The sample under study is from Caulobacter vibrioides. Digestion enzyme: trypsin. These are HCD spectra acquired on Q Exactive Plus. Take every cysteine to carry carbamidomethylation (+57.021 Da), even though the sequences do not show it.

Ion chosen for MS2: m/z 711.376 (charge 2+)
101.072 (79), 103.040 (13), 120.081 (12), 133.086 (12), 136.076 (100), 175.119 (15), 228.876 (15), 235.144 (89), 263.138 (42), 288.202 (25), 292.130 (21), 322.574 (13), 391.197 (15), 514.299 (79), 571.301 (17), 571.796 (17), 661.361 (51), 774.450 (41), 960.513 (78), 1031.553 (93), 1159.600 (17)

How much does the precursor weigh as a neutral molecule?
In daltons, 1420.737, from (m/z − 1.00728) × 2.

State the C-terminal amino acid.
Arginine (R)

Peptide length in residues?
Residues: 12.

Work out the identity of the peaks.
imm. Y 136.076; y(9) 1031.553; a(2) 235.144; y(4) 514.299; imm. Q 101.072; y(8) 960.513; y(5) 661.361; b(2) 263.138; y(6) 774.450; y(2) 288.202; internal-YQ 292.130; y(10)-NH3^2+ 571.796; y(10) 1159.600; y(10)-H2O^2+ 571.301; b(3) 391.197; y(1) 175.119; imm. F 120.081

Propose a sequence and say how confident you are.
VYQAGELFPELR
P(correct): 0.99